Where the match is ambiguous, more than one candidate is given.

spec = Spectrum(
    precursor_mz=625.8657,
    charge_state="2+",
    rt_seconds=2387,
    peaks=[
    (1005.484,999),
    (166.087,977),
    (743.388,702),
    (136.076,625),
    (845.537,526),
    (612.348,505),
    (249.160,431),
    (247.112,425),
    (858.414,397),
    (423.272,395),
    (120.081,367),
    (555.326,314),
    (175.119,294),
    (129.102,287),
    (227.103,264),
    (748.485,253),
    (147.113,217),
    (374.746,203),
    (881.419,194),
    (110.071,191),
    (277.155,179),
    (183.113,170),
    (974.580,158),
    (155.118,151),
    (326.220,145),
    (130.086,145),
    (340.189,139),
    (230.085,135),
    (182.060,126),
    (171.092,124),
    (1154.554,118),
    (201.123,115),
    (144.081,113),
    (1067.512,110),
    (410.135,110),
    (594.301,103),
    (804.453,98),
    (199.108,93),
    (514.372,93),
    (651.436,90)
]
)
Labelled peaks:
y1+ 175.12
y4+ 514.37
y5+ 651.44
y5++ 326.22
y6+ 748.49
y6++ 374.75
y7+ 845.54
y7++ 423.27
y8+ 974.58
b2+ 277.16
a2+ 249.16
int. LEP 340.19
H immonium 110.07
Y immonium 136.08
Call: YLEPPHIILR
Probability correct: 0.99
Formula: C60H95N15O14
Theoretical neutral mass: 1249.7183 Da
Mass error: -1.2 ppm
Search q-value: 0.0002
Probable second peptide in the scan: VM(ox)FDMGPPVSR, 2+, precursor 626.30. Ions: b2+ 247.11, y5+ 555.33, y6+ 612.35, y7+ 743.39, y8+ 858.41, y9+ 1005.48

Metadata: The digest was prepared with trypsin. Fragmentation type: HCD.